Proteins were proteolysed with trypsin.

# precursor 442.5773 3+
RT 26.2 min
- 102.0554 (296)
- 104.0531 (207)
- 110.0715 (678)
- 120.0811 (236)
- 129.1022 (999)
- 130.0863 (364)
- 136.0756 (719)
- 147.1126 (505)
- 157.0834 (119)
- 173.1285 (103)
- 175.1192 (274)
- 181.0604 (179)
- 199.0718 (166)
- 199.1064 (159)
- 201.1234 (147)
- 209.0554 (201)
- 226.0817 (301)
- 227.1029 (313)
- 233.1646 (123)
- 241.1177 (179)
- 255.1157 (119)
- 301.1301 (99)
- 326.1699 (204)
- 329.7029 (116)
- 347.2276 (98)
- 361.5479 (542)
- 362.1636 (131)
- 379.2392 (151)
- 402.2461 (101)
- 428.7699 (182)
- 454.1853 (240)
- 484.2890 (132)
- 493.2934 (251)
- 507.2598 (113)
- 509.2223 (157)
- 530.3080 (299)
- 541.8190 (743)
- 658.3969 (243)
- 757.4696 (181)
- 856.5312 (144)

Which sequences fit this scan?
{"ENPEVVRQNIK": 0.85, "ENPEVVKQNIR": 0.05}

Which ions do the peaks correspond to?
- 102.0554: a1
- 129.1022: y1-H2O
- 130.0863: y1-NH3
- 147.1126: y1
- 226.0817: b2-H2O
- 326.1699: internal PEV
- 329.7029: y5²⁺
- 361.5479: y9³⁺
- 379.2392: y6²⁺
- 428.7699: y7²⁺
- 484.2890: y8-H2O²⁺
- 493.2934: y8²⁺
- 541.8190: y9²⁺
- 658.3969: y5
- 757.4696: y6
- 856.5312: y7